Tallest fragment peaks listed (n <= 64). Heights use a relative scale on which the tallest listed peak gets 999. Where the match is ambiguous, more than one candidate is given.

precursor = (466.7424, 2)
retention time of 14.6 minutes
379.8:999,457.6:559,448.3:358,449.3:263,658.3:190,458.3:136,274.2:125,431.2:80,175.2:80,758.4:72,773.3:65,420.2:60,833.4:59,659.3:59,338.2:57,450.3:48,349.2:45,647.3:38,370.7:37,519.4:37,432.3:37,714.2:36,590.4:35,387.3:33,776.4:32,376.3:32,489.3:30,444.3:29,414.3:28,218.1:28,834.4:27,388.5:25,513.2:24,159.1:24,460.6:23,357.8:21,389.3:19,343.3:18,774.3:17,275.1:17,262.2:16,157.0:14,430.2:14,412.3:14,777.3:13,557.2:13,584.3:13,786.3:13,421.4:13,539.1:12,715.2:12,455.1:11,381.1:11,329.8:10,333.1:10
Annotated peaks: y2 262.2; y3 349.2; y7-H2O++ 379.8; b4 414.3; y4 420.2; y4 13C 421.4; precursor-H2O++ 457.6; b5 513.2; y5 519.4; b6 584.3; y6 647.3; y7 776.4; y7 13C 777.3; y8 833.4; y8 13C 834.4
Ranked matches:
1. VGEQVASDK [highly likely]
Modified residues: none
Error: +9.8 ppm
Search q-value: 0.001
Protein: PmbA protein (SAMN02745229_01035, A0A1M5WJE8)
Organism: Butyrivibrio fibrisolvens

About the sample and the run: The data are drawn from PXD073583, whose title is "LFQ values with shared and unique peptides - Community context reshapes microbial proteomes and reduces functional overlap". Experimental condition: medium: YCFA medium. Proteolytic enzyme: trypsin. For these spectra the fragmentation method was CID. The fragment scans are low resolution (about ±0.5 m/z).